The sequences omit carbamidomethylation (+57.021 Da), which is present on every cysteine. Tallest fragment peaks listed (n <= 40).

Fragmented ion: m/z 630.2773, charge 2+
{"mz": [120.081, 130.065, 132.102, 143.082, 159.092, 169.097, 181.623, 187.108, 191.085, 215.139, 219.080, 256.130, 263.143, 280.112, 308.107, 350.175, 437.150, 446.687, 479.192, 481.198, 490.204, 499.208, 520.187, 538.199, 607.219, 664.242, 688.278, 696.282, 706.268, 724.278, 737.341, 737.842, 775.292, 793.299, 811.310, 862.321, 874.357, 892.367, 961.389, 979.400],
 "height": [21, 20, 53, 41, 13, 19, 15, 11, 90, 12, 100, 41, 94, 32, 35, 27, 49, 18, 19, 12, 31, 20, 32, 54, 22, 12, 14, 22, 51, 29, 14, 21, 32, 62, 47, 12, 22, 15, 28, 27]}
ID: CFETWSVSMI
Match confidence: almost certain, 99%
Other candidates: none
Calculated mass: 1258.5362 Da
Intensity explained: 69%
Backbone bonds with an ion: 8 of 9
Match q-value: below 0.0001
Species: Cricetulus griseus
Ion assignments: 120.081 (imm(F)) | 132.102 (y1) | 159.092 (imm(W)) | 169.097 (int SV-H2O) | 187.108 (int SV) | 191.085 (int SM-CO) | 219.080 (int SM) | 263.143 (y2) | 280.112 (a2) | 308.107 (b2) | 350.175 (y3) | 437.150 (b3) | 520.187 (b4-H2O) | 538.199 (b4) | 696.282 (a5) | 706.268 (b5-H2O) | 724.278 (b5) | 793.299 (b6-H2O) | 811.310 (b6) | 892.367 (b7-H2O) | 979.400 (b8-H2O)

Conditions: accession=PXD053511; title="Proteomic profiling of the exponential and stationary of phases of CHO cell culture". Taxon: Cricetulus griseus. Cells treated briefly with cycloheximide, pelleted, RIPA lysis with sonication, semi-automated SP3 tryptic digestion; nano-LC C18 (50 cm PepMap) 140 min gradient, Orbitrap Eclipse positive-mode DDA with HCD, Orbitrap MS2. The sample: strain: CHO-K1GS (non-antibody producing); material: cell pellet; medium: CD FortiCHO with 4 mM L-glutamine; treatment: cycloheximide before harvest; dose: 100 µg/ml for 5 min; time: 96 h (exponential phase). Digestion of the proteins employed trypsin. These are HCD spectra acquired on Orbitrap Eclipse.